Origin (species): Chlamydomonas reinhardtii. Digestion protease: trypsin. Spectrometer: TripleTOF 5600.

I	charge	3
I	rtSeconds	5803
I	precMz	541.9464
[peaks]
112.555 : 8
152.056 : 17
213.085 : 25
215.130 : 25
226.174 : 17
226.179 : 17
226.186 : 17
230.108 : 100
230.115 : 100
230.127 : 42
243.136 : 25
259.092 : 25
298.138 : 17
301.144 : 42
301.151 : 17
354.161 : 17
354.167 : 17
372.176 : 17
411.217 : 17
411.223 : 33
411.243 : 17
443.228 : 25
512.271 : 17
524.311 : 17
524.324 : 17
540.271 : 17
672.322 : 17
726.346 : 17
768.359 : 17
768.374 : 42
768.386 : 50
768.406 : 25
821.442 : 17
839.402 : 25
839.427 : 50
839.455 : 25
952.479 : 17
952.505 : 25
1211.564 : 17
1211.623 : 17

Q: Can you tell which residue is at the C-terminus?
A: Asparagine, i.e. N.

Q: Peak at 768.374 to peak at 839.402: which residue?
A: Observed difference: 71.028. Matching residue: alanine (A). Residue mass: 71.037.

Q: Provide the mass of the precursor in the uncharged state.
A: 1622.817 Da; that is (m/z − 1.00728) times 3.

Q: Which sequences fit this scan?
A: LPEALEDAIEELAPN
Estimated confidence: 99%
Also possible: none close

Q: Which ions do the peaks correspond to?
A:
230.115,y2
768.374,b7
411.223,b4
213.085,y2-NH3
839.402,b8
952.505,b9
298.138,internal PEA
301.151,y3
354.167,internal IEE-H2O
372.176,internal IEE
524.311,b5
540.271,internal PEALE
672.322,y6

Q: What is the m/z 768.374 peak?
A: Ion: b7. m/z: 768.374. Corresponds to the first 7 residues (LPEALED), charge 1+.

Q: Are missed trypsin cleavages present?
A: Zero.